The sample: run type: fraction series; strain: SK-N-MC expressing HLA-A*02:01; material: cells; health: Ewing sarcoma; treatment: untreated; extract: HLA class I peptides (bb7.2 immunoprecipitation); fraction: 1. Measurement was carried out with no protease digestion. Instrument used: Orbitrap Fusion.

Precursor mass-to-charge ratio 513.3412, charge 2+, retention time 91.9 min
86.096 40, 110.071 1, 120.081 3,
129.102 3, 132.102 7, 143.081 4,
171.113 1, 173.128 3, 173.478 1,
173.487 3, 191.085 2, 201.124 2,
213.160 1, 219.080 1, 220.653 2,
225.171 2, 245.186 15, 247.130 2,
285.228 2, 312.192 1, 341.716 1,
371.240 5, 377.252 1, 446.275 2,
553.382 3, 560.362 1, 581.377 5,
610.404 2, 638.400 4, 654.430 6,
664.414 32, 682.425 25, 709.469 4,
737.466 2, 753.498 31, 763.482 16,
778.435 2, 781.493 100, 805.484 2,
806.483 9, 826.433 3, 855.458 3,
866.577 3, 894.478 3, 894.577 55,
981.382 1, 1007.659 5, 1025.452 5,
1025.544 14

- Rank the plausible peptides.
    RLTPLTVLL | very strong, 99%

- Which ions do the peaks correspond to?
  b7 781.493
b8 894.577
immonium L/I 86.096
b6-H2O 664.414
a7 753.498
b6 682.425
b7-H2O 763.482
y2 245.186
y1 132.102
a6 654.430
b5 581.377
b3 371.240
a8 866.577
int. TV-CO 173.128
a5 553.382
int. TV 201.124
int. VL 213.160
b6 2+ 341.716
int. LTP 312.192

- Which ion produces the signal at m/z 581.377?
  m/z 581.377 is due to b5, that is, the first 5 residues (RLTPL), charge 1+.

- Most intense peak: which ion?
  The signal at m/z 781.493 is annotated b7: the first 7 residues (RLTPLTV), charge 1+.